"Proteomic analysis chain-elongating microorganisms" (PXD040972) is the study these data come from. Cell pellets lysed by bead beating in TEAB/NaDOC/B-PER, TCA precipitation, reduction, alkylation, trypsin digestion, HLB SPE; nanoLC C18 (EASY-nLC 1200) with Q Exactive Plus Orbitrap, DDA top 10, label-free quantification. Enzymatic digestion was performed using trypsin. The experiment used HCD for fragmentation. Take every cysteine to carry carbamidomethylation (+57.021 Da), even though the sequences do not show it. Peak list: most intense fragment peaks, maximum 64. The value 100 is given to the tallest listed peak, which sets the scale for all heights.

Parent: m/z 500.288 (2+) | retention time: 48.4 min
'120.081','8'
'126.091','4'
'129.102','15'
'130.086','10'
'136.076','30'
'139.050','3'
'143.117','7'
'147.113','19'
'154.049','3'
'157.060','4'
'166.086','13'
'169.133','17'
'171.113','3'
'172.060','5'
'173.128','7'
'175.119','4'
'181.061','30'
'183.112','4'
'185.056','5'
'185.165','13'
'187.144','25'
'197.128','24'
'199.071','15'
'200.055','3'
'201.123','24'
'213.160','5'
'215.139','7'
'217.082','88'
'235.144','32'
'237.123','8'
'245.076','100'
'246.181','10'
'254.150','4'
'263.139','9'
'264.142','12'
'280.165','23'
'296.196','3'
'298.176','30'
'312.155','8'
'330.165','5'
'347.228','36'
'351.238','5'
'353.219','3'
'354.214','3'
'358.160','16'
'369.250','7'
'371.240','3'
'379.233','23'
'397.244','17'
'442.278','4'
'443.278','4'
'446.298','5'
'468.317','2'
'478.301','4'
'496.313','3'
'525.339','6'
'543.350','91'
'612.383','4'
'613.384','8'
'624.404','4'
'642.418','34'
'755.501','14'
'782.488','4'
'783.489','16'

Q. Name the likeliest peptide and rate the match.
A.
1) DEIVPVTVK, very high, 99%

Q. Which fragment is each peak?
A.
m/z 129.102: y1-18
m/z 130.086: y1-17
m/z 147.113: y1
m/z 169.133: int VP-28
m/z 173.128: int VT-28
m/z 183.112: int VT-18
m/z 185.165: int IV-28
m/z 197.128: int VP
m/z 201.123: int VT
m/z 213.160: int IV
m/z 215.139: y4-17^2+
m/z 217.082: a2
m/z 245.076: b2
m/z 246.181: y2
m/z 280.165: int PVT-18
m/z 296.196: int VPV
m/z 298.176: int PVT
m/z 330.165: a3
m/z 347.228: y3
m/z 358.160: b3
m/z 369.250: y7-18^2+
m/z 397.244: int VPVT
m/z 446.298: y4
m/z 525.339: y5-18
m/z 543.350: y5
m/z 624.404: y6-18
m/z 642.418: y6
m/z 755.501: y7

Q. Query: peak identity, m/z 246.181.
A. You are looking at y2 at m/z 246.181, which corresponds to the last 2 residues (VK), charge 1+.